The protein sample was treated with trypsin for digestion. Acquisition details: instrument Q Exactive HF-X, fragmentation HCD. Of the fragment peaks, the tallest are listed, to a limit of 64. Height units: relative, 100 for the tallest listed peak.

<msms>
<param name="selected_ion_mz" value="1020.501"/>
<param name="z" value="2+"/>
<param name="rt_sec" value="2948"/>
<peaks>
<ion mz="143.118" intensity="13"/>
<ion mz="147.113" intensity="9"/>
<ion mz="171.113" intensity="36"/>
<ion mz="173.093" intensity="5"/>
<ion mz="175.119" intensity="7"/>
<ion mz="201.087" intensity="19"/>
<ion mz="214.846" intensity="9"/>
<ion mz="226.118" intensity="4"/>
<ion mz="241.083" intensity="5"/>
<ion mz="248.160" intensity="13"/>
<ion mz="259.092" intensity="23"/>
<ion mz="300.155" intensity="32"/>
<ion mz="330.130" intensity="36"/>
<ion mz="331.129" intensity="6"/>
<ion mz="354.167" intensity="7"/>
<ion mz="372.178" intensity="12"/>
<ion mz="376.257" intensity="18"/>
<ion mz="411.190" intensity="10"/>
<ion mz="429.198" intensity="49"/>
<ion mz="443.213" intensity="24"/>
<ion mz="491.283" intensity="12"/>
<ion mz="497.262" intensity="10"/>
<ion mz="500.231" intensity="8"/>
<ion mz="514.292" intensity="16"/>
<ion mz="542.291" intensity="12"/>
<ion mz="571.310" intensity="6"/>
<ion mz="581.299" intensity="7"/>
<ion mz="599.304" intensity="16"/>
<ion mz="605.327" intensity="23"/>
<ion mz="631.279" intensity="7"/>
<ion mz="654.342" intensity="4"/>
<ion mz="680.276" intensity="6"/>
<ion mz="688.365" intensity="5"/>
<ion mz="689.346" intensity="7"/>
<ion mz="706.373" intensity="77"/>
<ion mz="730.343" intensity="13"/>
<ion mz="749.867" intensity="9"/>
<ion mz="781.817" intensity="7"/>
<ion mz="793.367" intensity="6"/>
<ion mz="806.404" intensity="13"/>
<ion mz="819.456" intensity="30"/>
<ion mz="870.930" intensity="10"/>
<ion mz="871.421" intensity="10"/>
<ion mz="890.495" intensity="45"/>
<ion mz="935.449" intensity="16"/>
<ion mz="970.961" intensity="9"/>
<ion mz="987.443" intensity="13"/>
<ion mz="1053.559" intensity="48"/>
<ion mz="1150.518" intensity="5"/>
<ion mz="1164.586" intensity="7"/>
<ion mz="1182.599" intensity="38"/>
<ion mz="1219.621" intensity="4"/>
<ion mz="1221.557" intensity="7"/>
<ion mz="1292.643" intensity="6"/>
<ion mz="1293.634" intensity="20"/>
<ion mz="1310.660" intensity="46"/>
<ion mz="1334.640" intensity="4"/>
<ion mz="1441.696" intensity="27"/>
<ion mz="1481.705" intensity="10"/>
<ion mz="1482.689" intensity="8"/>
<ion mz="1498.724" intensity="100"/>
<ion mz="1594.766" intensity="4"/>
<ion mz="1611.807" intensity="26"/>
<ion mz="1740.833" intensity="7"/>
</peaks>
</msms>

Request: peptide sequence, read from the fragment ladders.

The precursor m/z of 1020.501 at charge 2+ translates to a neutral mass of 2038.987 Da.

y ladder, read from the C-terminal end, beginning with water plus a proton (19.018):
y1 147.113: +128.095 = K
y2 248.160: +101.047 = T
y3 376.257: +128.097 = K
y4 491.283: +115.026 = D
y5 605.327: +114.044 = N
y6 706.373: +101.046 = T
y7 819.456: +113.083 = L/I
y8 890.495: +71.039 = A
y9 1053.559: +163.064 = Y
y10 1182.599: +129.040 = E
y11 1310.660: +128.061 = Q
y12 1441.696: +131.036 = M
y13 1498.724: +57.028 = G
y14 1611.807: +113.083 = L/I
y15 1740.833: +129.026 = E
The gap from the last y ion to the whole peptide (MH+) is 299.16, which corresponds to a gap that could be L/I + W

b ions in order from the N-terminus, measured from a proton (1.007):
b2 171.113: +170.106 = a gap that could be A + V, or G + L/I
b3 300.155: +129.042 = E
b4 429.198: +129.043 = E
b6 599.304: +170.106 = a gap that could be A + V, or G + L/I
b7 730.343: +131.039 = M
b9 987.443: +257.100 = a gap that could be A + W, or E + Q
b10 1150.518: +163.075 = Y
b11 1221.557: +71.039 = A
b12 1334.640: +113.083 = L/I

So far the sequence reads [gap 170.106]EELGMQEYALTNDKTK, with masses in place of the unread parts. I and L are not distinguished.

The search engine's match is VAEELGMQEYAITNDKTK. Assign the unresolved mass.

Gap 170.106 -> VA (170.106)
Calculated mass 2038.988 Da; observed 2038.987 Da.

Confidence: near certain, 99%
Fragment ions: 1498.724 is y13 | 706.373 is y6 | 429.198 is b4 | 1053.559 is y9 | 1310.660 is y11 | 890.495 is y8 | 1182.599 is y10 | 171.113 is b2 | 330.130 is AEE internal | 300.155 is b3 | 819.456 is y7 | 1441.696 is y12 | 1611.807 is y14 | 443.213 is AEEL internal | 259.092 is EE internal | 605.327 is y5 | 1293.634 is y11-NH3 | 201.087 is AE internal | 376.257 is y3 | 935.449 is y16 2+ | 599.304 is b6 | 806.404 is y14 2+ | 143.118 is a2 | 248.160 is y2 | 987.443 is b9 | 730.343 is b7 | 491.283 is y4 | 372.178 is EEL internal | 1481.705 is y13-NH3 | 411.190 is b4-H2O | 870.930 is y15 2+ | 970.961 is y17 2+ | 147.113 is y1 | 749.867 is y13 2+ | 354.167 is EEL-H2O internal | 1164.586 is y10-H2O | 1221.557 is b11 | 689.346 is y6-NH3 | 1740.833 is y15 | 581.299 is b6-H2O | 1292.643 is y11-H2O | 571.310 is a6 | 1150.518 is b10 | 688.365 is y6-H2O | 241.083 is EE-H2O internal | 173.093 is AE-CO internal | 1594.766 is y14-NH3 | 1334.640 is b12